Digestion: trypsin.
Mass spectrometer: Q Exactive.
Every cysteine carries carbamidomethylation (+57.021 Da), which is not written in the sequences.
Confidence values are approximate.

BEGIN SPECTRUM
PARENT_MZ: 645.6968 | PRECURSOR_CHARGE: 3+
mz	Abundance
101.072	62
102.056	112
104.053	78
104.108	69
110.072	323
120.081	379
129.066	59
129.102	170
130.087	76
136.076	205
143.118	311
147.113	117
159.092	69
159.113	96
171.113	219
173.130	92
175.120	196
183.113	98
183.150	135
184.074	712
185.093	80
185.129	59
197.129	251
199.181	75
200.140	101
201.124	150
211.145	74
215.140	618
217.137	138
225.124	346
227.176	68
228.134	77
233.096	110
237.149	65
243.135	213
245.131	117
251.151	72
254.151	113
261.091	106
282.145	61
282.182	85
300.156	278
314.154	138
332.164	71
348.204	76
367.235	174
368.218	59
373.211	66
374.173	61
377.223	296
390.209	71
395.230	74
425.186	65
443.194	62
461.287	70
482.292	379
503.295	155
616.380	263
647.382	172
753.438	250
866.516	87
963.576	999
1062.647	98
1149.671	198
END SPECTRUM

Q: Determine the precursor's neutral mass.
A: First m/z − 1.00728, then × 3: 1934.069 Da.

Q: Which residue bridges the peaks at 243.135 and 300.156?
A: With a residue mass of 57.021, glycine (G) matches the gap of 57.021.

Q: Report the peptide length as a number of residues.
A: It has 17 residues.

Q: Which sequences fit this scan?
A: ELGLEMLSVPLHLLQSR
Estimated confidence: very strong

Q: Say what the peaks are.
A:
963.576	y8
215.140	a2
482.292	y8^2
225.124	b2-H2O
110.072	Imm-H
143.118	int. LG-CO
377.223	y6^2
300.156	b3
616.380	y5
197.129	int. VP
753.438	y6
171.113	int. LG
243.135	b2
1149.671	y10
175.120	y1
503.295	y4
201.124	int. LS
314.154	int. MLS-H2O
217.137	int. ML-CO
183.150	int. PL-CO
245.131	int. ML
102.056	a1
233.096	int. EM-CO
261.091	int. EM
1062.647	y9
183.113	int. LS-H2O
173.130	int. LS-CO
866.516	y7
104.053	Imm-M
348.204	int. PLH
199.181	int. LL-CO
211.145	int. PL
395.230	b4-H2O
251.151	int. LH
332.164	int. MLS
390.209	y3
461.287	int. PLHL
227.176	int. LL
101.072	Imm-Q
374.173	int. LEM
282.145	b3-H2O
368.218	y6-H2O^2

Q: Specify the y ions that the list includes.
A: y1, y3, y4, y5, y6, y7, y8, y9 and y10.

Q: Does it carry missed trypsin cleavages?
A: Missed sites: 0.